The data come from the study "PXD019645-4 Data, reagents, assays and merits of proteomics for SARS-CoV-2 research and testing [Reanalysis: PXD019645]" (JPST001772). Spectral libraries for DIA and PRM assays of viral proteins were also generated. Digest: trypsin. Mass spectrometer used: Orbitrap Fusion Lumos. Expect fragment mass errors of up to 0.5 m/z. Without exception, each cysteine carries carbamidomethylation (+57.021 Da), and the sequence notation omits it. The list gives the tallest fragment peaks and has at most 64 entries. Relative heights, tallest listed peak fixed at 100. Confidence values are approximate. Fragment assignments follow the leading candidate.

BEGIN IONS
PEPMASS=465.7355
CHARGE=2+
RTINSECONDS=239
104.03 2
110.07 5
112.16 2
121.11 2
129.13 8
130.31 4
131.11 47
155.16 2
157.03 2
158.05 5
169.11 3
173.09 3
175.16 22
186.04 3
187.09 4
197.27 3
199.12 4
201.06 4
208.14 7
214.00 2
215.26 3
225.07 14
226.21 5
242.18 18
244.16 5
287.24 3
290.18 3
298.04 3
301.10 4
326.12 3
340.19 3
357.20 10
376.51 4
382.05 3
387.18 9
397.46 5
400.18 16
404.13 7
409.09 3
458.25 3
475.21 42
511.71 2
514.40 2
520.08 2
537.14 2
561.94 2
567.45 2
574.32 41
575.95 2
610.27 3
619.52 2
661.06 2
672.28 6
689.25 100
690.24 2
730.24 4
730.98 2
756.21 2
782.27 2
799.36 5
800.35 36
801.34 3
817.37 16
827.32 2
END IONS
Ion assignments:
| m/z | ion |
|---|---|
| 175.16 | y1 |
| 290.18 | y2 |
| 404.13 | y3 |
| 475.21 | y4 |
| 574.32 | y5 |
| 689.25 | y6 |
| 817.37 | y7 |
| 242.18 | b2 |
| 357.20 | b3 |
| 157.03 | y1-H2O |
| 158.05 | y1-NH3 |
| 387.18 | y3-NH3 |
| 458.25 | y4-NH3 |
| 672.28 | y6-NH3 |
| 799.36 | y7-H2O |
| 800.35 | y7-NH3 |
| 400.18 | y7-H2O++ |
| 225.07 | b2-NH3 |
| 340.19 | b3-NH3 |
| 690.24 | y6 iso1 |
| 801.34 | y7-NH3 iso1 |
Ranked matches:
#1 LQDVANDR (confidence 99%)
PTMs: none
Molecular formula: C37H63N13O15
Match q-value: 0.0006
Precursor neutral mass: 929.456 Da